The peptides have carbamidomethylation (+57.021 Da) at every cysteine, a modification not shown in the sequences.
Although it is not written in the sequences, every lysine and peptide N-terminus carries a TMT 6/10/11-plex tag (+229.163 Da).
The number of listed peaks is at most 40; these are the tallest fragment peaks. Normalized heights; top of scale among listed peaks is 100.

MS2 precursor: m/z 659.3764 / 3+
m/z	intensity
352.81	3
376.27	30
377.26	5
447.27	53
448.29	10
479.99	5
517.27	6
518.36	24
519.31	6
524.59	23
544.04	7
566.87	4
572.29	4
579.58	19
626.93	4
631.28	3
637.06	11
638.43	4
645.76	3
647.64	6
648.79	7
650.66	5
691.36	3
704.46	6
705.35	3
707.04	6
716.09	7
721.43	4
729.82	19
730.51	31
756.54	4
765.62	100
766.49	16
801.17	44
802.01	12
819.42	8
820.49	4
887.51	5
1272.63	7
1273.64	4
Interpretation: FINSPVAQADWAAK
Confidence: 0.99
Close rivals: none
Elemental formula: C86[13C]8H144N20[15N]2O24; Calculated monoisotopic mass: 1975.0933 Da; Error: +7.1 ppm; Cleavages seen: 10 of 13; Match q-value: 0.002; Species: Homo sapiens; Observed mass: 1975.107 Da; Termini: one end was not made by the enzyme; Residues the ladder does not order: I2-S4, P5-V6
Fragment annotation:
- y1 +K, 376.27
- y2 +A, 447.27
- y3 +A, 518.36
- y4 +W, 704.46
- y4++, 352.81
- y5 +D, 819.42
- b1 +F, 377.26
- b4 +INS, 691.36
- b6 +PV, 887.51
- b7++ +A, 479.99
- b8++ +Q, 544.04
- b9++ +A, 579.58
- b10 +D, 1272.63
- b10++, 637.06
- b11++ +W, 729.82
- b12++ +A, 765.62
- b13++ +A, 801.17
- b12-H2O++, 756.54
- y2 isotope, 448.29
- y3 isotope, 519.31
- y4 isotope, 705.35
- y5 isotope, 820.49
- b10 isotope, 1273.64

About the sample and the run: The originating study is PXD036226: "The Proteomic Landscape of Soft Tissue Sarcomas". This sample is of Homo sapiens origin. The sample: material: formalin-fixed paraffin-embedded tumour tissue; clinical group: soft tissue sarcoma; mixed: 10 sarcoma patient samples plus pooled reference; fraction: high-pH fraction 04. Proteins were proteolysed with trypsin. For these measurements the instrument was Orbitrap Fusion Lumos and fragmentation was done by CID. Fragment tolerance: 0.5 m/z.